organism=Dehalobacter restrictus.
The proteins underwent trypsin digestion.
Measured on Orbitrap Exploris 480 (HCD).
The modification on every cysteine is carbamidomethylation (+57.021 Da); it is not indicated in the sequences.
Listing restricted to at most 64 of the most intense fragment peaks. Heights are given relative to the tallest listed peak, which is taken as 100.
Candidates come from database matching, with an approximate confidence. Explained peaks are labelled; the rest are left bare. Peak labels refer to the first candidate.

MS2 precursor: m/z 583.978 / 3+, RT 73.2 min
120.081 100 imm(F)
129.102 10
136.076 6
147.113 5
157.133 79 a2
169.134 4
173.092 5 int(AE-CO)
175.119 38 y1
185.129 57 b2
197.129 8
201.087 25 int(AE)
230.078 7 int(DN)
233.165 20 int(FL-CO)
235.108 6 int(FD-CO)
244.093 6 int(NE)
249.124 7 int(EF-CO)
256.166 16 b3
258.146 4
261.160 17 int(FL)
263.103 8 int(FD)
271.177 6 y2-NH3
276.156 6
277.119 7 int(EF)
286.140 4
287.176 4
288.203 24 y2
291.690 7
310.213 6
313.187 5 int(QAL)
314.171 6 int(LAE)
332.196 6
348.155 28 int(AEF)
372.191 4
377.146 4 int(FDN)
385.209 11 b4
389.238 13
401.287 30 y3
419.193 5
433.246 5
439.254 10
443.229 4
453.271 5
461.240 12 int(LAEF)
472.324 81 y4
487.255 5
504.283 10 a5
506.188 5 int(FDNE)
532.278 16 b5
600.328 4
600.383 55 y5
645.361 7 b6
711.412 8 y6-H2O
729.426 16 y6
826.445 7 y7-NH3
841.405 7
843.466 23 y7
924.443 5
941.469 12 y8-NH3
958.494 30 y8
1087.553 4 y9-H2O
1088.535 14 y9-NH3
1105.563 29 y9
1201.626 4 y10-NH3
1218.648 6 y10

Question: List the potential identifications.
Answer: ALAEFLFDNEQALIR
Probability correct: 99%
Other candidates: none found

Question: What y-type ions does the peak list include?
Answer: y1, y2, y3, y4, y5, y6, y7, y8, y9 and y10.

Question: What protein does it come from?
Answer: Chaperone protein ClpB (clpB, A0A857DIZ3), residues 620 to 634.